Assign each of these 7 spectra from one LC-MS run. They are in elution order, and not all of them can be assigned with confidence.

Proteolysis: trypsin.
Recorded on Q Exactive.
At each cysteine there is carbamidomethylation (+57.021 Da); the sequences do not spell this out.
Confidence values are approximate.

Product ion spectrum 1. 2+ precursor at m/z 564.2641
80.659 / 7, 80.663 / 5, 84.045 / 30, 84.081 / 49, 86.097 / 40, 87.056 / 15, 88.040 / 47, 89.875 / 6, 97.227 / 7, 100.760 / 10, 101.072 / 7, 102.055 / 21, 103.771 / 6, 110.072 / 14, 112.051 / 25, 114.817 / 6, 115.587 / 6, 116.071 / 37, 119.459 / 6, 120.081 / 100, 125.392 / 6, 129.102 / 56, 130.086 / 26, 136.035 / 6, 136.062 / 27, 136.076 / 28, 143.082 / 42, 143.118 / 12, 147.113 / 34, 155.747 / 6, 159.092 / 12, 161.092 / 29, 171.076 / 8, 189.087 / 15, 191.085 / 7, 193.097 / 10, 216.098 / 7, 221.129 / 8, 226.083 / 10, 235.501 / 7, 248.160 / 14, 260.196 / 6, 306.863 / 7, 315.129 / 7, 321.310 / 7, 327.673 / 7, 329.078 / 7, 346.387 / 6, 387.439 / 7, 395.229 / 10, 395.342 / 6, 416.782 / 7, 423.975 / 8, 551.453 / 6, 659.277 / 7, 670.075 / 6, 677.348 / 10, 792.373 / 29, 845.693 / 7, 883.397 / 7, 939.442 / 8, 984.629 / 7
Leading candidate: STFDENSSIK
Estimated confidence: very likely
Calculated mass: 1126.5142 Da | Bond coverage: 5 of 9
Peaks accounted for:
80.659 / 7 <unassigned>, 80.663 / 5 <unassigned>, 84.045 / 30 <Imm-E-18>, 84.081 / 49 <Imm-K-17>, 86.097 / 40 <Imm-L/I>, 87.056 / 15 <Imm-N>, 88.040 / 47 <Imm-D>, 89.875 / 6 <unassigned>, 97.227 / 7 <unassigned>, 100.760 / 10 <unassigned>, 101.072 / 7 <unassigned>, 102.055 / 21 <Imm-E>, 103.771 / 6 <unassigned>, 110.072 / 14 <unassigned>, 112.051 / 25 <unassigned>, 114.817 / 6 <unassigned>, 115.587 / 6 <unassigned>, 116.071 / 37 <unassigned>, 119.459 / 6 <unassigned>, 120.081 / 100 <Imm-F>, 125.392 / 6 <unassigned>, 129.102 / 56 <y1-18>, 130.086 / 26 <y1-17>, 136.035 / 6 <unassigned>, 136.062 / 27 <unassigned>, 136.076 / 28 <unassigned>, 143.082 / 42 <unassigned>, 143.118 / 12 <unassigned>, 147.113 / 34 <y1>, 155.747 / 6 <unassigned>, 159.092 / 12 <unassigned>, 161.092 / 29 <a2>, 171.076 / 8 <b2-18>, 189.087 / 15 <b2>, 191.085 / 7 <unassigned>, 193.097 / 10 <unassigned>, 216.098 / 7 <unassigned>, 221.129 / 8 <unassigned>, 226.083 / 10 <unassigned>, 235.501 / 7 <unassigned>, 248.160 / 14 <unassigned>, 260.196 / 6 <y2>, 306.863 / 7 <unassigned>, 315.129 / 7 <unassigned>, 321.310 / 7 <unassigned>, 327.673 / 7 <unassigned>, 329.078 / 7 <unassigned>, 346.387 / 6 <unassigned>, 387.439 / 7 <unassigned>, 395.229 / 10 <unassigned>, 395.342 / 6 <unassigned>, 416.782 / 7 <unassigned>, 423.975 / 8 <unassigned>, 551.453 / 6 <unassigned>, 659.277 / 7 <unassigned>, 670.075 / 6 <unassigned>, 677.348 / 10 <y6>, 792.373 / 29 <y7>, 845.693 / 7 <unassigned>, 883.397 / 7 <unassigned>, 939.442 / 8 <y8>, 984.629 / 7 <unassigned>

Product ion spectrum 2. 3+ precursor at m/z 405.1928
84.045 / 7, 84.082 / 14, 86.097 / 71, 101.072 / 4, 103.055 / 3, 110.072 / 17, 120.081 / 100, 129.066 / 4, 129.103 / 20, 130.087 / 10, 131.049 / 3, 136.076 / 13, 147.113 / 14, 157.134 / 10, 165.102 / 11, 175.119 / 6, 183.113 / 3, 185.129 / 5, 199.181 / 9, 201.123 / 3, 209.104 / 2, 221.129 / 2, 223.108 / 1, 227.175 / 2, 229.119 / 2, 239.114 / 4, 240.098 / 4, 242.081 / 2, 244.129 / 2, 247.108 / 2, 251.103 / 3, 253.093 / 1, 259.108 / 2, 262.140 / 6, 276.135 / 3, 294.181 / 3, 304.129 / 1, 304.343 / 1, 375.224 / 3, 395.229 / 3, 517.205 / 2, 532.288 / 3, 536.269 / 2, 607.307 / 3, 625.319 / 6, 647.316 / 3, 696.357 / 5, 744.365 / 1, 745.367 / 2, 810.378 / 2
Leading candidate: FQQYDHTFK
Estimated confidence: near certain
Calculated mass: 1212.5564 Da | Bond coverage: 7 of 8
Peaks accounted for:
84.045 / 7 <Imm-Q-17>, 84.082 / 14 <Imm-K-17>, 86.097 / 71 <unassigned>, 101.072 / 4 <Imm-Q>, 103.055 / 3 <unassigned>, 110.072 / 17 <Imm-H>, 120.081 / 100 <Imm-F>, 129.066 / 4 <unassigned>, 129.103 / 20 <y1-18>, 130.087 / 10 <y1-17>, 131.049 / 3 <unassigned>, 136.076 / 13 <Imm-Y>, 147.113 / 14 <y1>, 157.134 / 10 <unassigned>, 165.102 / 11 <unassigned>, 175.119 / 6 <unassigned>, 183.113 / 3 <unassigned>, 185.129 / 5 <unassigned>, 199.181 / 9 <unassigned>, 201.123 / 3 <unassigned>, 209.104 / 2 <unassigned>, 221.129 / 2 <unassigned>, 223.108 / 1 <unassigned>, 227.175 / 2 <unassigned>, 229.119 / 2 <unassigned>, 239.114 / 4 <HT internal>, 240.098 / 4 <unassigned>, 242.081 / 2 <unassigned>, 244.129 / 2 <unassigned>, 247.108 / 2 <unassigned>, 251.103 / 3 <unassigned>, 253.093 / 1 <DH internal>, 259.108 / 2 <b2-17>, 262.140 / 6 <unassigned>, 276.135 / 3 <b2>, 294.181 / 3 <y2>, 304.129 / 1 <unassigned>, 304.343 / 1 <unassigned>, 375.224 / 3 <unassigned>, 395.229 / 3 <y3>, 517.205 / 2 <YDHT internal>, 532.288 / 3 <y4>, 536.269 / 2 <unassigned>, 607.307 / 3 <unassigned>, 625.319 / 6 <unassigned>, 647.316 / 3 <y5>, 696.357 / 5 <unassigned>, 744.365 / 1 <unassigned>, 745.367 / 2 <unassigned>, 810.378 / 2 <y6>

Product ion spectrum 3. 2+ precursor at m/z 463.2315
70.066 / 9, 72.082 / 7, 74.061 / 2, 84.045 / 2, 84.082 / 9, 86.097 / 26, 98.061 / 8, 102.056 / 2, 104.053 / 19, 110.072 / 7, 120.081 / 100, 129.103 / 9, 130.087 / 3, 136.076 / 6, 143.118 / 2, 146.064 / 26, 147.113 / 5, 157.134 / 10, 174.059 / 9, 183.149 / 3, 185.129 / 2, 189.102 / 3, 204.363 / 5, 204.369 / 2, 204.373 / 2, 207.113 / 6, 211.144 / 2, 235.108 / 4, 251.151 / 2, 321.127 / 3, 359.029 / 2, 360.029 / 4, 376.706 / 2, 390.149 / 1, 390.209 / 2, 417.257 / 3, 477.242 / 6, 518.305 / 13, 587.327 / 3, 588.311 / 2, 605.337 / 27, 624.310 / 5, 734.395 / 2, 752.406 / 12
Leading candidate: (ac)-MFSKSQR
Estimated confidence: likely
Peaks accounted for:
70.066 / 9 <unassigned>, 72.082 / 7 <unassigned>, 74.061 / 2 <unassigned>, 84.045 / 2 <Imm-Q-17>, 84.082 / 9 <Imm-K-17>, 86.097 / 26 <unassigned>, 98.061 / 8 <unassigned>, 102.056 / 2 <unassigned>, 104.053 / 19 <Imm-M>, 110.072 / 7 <unassigned>, 120.081 / 100 <Imm-F>, 129.103 / 9 <unassigned>, 130.087 / 3 <unassigned>, 136.076 / 6 <unassigned>, 143.118 / 2 <unassigned>, 146.064 / 26 <a1>, 147.113 / 5 <unassigned>, 157.134 / 10 <unassigned>, 174.059 / 9 <b1>, 183.149 / 3 <unassigned>, 185.129 / 2 <unassigned>, 189.102 / 3 <unassigned>, 204.363 / 5 <unassigned>, 204.369 / 2 <unassigned>, 204.373 / 2 <unassigned>, 207.113 / 6 <FS-28 internal>, 211.144 / 2 <unassigned>, 235.108 / 4 <FS internal>, 251.151 / 2 <unassigned>, 321.127 / 3 <b2>, 359.029 / 2 <unassigned>, 360.029 / 4 <unassigned>, 376.706 / 2 <y6(2+)>, 390.149 / 1 <b3-18>, 390.209 / 2 <y3>, 417.257 / 3 <unassigned>, 477.242 / 6 <unassigned>, 518.305 / 13 <y4>, 587.327 / 3 <y5-18>, 588.311 / 2 <y5-17>, 605.337 / 27 <y5>, 624.310 / 5 <unassigned>, 734.395 / 2 <y6-18>, 752.406 / 12 <y6>

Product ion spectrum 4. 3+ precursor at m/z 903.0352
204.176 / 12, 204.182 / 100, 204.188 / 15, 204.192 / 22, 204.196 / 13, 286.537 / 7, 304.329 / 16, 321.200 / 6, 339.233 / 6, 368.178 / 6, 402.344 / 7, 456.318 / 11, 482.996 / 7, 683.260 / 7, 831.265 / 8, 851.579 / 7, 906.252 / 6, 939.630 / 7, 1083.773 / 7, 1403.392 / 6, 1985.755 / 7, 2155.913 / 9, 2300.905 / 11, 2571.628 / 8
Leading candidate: unidentified

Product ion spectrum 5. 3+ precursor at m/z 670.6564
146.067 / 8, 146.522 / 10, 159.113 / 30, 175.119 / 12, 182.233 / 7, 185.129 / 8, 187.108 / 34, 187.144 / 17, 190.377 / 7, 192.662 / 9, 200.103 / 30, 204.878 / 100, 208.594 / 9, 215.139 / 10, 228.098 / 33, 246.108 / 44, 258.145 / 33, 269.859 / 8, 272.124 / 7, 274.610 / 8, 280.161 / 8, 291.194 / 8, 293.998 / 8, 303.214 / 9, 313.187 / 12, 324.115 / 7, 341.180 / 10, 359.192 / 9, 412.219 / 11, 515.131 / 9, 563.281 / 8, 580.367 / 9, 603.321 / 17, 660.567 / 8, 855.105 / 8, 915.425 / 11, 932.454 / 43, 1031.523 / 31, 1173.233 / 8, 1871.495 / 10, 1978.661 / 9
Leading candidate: no reliable match

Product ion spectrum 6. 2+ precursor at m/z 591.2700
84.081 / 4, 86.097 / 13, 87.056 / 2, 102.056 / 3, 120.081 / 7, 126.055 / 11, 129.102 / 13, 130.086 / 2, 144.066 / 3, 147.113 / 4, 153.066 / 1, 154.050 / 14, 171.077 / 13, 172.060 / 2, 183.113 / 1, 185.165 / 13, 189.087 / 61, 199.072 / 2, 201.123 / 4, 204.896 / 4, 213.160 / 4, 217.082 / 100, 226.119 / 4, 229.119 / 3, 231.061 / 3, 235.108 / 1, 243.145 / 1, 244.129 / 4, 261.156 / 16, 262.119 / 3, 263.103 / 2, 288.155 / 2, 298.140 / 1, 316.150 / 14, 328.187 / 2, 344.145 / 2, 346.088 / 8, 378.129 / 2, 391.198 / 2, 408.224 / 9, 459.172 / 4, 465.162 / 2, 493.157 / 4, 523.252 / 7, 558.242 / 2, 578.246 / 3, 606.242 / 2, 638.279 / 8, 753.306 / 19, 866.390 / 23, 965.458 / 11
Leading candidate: not identified

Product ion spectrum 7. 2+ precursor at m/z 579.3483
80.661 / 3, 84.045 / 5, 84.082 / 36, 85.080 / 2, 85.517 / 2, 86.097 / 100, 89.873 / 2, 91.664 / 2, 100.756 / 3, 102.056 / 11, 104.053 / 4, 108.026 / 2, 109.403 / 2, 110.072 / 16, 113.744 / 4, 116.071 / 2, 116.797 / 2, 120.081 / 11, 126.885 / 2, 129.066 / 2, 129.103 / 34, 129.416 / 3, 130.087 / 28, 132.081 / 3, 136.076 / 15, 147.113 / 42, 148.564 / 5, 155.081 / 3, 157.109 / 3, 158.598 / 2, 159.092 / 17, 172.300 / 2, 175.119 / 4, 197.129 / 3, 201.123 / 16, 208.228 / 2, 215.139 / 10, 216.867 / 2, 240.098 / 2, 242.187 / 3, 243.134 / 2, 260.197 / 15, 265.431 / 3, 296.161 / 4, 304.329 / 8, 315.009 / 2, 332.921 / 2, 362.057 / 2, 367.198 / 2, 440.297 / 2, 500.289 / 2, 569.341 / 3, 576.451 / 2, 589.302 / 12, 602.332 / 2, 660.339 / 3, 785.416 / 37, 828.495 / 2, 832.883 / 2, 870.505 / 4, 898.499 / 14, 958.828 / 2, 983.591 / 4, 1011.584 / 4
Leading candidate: RIIGESEILK
Estimated confidence: likely
Peaks accounted for:
80.661 / 3 <unassigned>, 84.045 / 5 <Imm-E-18>, 84.082 / 36 <Imm-K-17>, 85.080 / 2 <unassigned>, 85.517 / 2 <unassigned>, 86.097 / 100 <Imm-L/I>, 89.873 / 2 <unassigned>, 91.664 / 2 <unassigned>, 100.756 / 3 <unassigned>, 102.056 / 11 <Imm-E>, 104.053 / 4 <unassigned>, 108.026 / 2 <unassigned>, 109.403 / 2 <unassigned>, 110.072 / 16 <unassigned>, 113.744 / 4 <unassigned>, 116.071 / 2 <unassigned>, 116.797 / 2 <unassigned>, 120.081 / 11 <unassigned>, 126.885 / 2 <unassigned>, 129.066 / 2 <unassigned>, 129.103 / 34 <y1-18>, 129.416 / 3 <unassigned>, 130.087 / 28 <y1-17>, 132.081 / 3 <unassigned>, 136.076 / 15 <unassigned>, 147.113 / 42 <y1>, 148.564 / 5 <unassigned>, 155.081 / 3 <unassigned>, 157.109 / 3 <unassigned>, 158.598 / 2 <unassigned>, 159.092 / 17 <unassigned>, 172.300 / 2 <unassigned>, 175.119 / 4 <unassigned>, 197.129 / 3 <unassigned>, 201.123 / 16 <unassigned>, 208.228 / 2 <unassigned>, 215.139 / 10 <EI-28 internal>, 216.867 / 2 <unassigned>, 240.098 / 2 <unassigned>, 242.187 / 3 <y2-18>, 243.134 / 2 <EI internal>, 260.197 / 15 <y2>, 265.431 / 3 <unassigned>, 296.161 / 4 <unassigned>, 304.329 / 8 <unassigned>, 315.009 / 2 <unassigned>, 332.921 / 2 <unassigned>, 362.057 / 2 <unassigned>, 367.198 / 2 <unassigned>, 440.297 / 2 <b4>, 500.289 / 2 <unassigned>, 569.341 / 3 <b5>, 576.451 / 2 <unassigned>, 589.302 / 12 <unassigned>, 602.332 / 2 <unassigned>, 660.339 / 3 <unassigned>, 785.416 / 37 <b7>, 828.495 / 2 <unassigned>, 832.883 / 2 <unassigned>, 870.505 / 4 <a8>, 898.499 / 14 <b8>, 958.828 / 2 <unassigned>, 983.591 / 4 <a9>, 1011.584 / 4 <b9>